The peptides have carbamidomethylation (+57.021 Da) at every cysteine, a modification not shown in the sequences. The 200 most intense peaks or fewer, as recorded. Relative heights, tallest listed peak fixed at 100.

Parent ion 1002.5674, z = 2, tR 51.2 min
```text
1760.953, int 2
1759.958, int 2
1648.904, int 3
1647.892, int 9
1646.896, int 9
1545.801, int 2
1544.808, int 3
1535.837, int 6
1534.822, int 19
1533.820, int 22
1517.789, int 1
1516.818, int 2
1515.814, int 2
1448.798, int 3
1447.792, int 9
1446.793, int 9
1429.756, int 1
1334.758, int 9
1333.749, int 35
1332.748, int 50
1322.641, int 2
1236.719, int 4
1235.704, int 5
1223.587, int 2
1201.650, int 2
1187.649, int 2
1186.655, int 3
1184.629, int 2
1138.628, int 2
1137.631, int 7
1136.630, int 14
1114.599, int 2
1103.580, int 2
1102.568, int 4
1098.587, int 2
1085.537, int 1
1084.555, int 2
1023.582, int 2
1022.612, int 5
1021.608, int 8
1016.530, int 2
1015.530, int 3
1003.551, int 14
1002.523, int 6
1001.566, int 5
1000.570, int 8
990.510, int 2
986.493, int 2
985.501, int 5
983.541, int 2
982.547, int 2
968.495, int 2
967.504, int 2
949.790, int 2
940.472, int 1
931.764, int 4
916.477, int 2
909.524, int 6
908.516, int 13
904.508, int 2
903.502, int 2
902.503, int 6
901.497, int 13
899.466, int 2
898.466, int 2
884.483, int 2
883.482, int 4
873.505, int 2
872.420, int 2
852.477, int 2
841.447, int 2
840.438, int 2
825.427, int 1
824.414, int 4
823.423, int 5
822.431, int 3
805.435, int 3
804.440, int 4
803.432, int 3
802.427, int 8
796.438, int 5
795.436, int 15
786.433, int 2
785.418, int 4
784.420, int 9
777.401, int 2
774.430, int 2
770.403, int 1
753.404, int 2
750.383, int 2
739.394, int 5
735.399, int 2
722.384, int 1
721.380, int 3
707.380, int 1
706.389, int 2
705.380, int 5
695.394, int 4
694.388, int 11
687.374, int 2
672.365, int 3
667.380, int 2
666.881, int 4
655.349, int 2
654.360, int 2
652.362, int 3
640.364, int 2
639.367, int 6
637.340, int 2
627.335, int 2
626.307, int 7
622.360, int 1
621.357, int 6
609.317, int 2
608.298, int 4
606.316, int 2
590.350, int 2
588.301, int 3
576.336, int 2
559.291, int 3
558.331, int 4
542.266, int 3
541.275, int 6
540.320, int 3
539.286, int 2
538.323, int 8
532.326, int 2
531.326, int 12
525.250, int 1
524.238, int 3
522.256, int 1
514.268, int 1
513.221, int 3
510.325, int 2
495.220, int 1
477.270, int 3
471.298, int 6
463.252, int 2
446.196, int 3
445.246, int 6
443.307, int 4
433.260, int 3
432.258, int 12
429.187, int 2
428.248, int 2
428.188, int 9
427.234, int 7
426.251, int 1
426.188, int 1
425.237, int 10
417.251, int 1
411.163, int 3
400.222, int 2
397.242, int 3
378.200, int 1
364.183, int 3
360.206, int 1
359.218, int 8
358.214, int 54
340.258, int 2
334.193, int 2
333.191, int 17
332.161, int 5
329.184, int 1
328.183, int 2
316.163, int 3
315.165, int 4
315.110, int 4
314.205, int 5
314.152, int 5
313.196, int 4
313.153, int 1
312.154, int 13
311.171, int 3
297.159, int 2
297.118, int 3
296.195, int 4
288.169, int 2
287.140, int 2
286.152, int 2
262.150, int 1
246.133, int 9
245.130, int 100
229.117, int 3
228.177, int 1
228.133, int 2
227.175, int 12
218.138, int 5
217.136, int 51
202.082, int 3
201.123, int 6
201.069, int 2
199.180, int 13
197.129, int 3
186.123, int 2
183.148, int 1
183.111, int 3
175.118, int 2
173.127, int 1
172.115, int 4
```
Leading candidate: MLIISNPVDILTYVVWK
Confidence: 99%
Calculated mass: 2003.1166 Da; Share of listed intensity explained: 65%; Cleavages seen: 14 of 16; Residues the ladder does not order: M1-L2, W16-K17
Peaks accounted for:
  333.19 y2
  432.26 y3
  531.33 y4
  694.39 y5
  795.44 y6
  908.52 y7
  1021.61 y8
  1136.63 y9
  1235.70 y10
  1332.75 y11
  666.88 y11(2+)
  1446.79 y12
  1533.82 y13
  1646.90 y14
  245.13 b2
  358.21 b3
  471.30 b4
  558.33 b5
  672.37 b6
  316.16 y2-NH3
  1429.76 y12-NH3
  1515.81 y13-H2O
  540.32 b5-H2O
  654.36 b6-H2O
  655.35 b6-NH3
  217.14 a2
  173.13 int IS-CO
  183.11 int IS-H2O
  197.13 int PV
  199.18 int LI-CO
  201.12 int IS
  202.08 int SN
  227.18 int LI
  229.12 int DI
  286.15 int VW
  296.20 int IIS-H2O
  311.17 int NPV
  312.15 int PVD
  314.21 int IIS
  315.17 int ISN
  328.18 int VDI
  340.26 int LII
  364.18 int TYV
  378.20 int LTY
  425.24 int PVDI
  428.25 int IISN
  463.25 int TYVV
  477.27 int LTYV
  538.32 int PVDIL
  639.37 int PVDILT
  218.14 a2 13C
  228.18 int LI 13C
  246.13 b2 13C
  334.19 y2 13C
  359.22 b3 13C
  433.26 y3 13C
  532.33 y4 13C
  667.38 y11(2+) 13C
  695.39 y5 13C
  796.44 y6 13C
  909.52 y7 13C
  1022.61 y8 13C
  1137.63 y9 13C
  1138.63 y9 13C2
  1333.75 y11 13C
  1334.76 y11 13C2
  1447.79 y12 13C
  1448.80 y12 13C2
  1516.82 y13-H2O 13C
  1534.82 y13 13C
  1535.84 y13 13C2
  1647.89 y14 13C
  1648.90 y14 13C2

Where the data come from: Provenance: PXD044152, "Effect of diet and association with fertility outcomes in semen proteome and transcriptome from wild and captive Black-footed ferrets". The sample material stems from Mustela nigripes. Experimental condition: material: semen (pooled by diet group); method: C18 nanoLC 60 min, Orbitrap Exploris 480, data-dependent acquisition. Digestion enzyme: trypsin.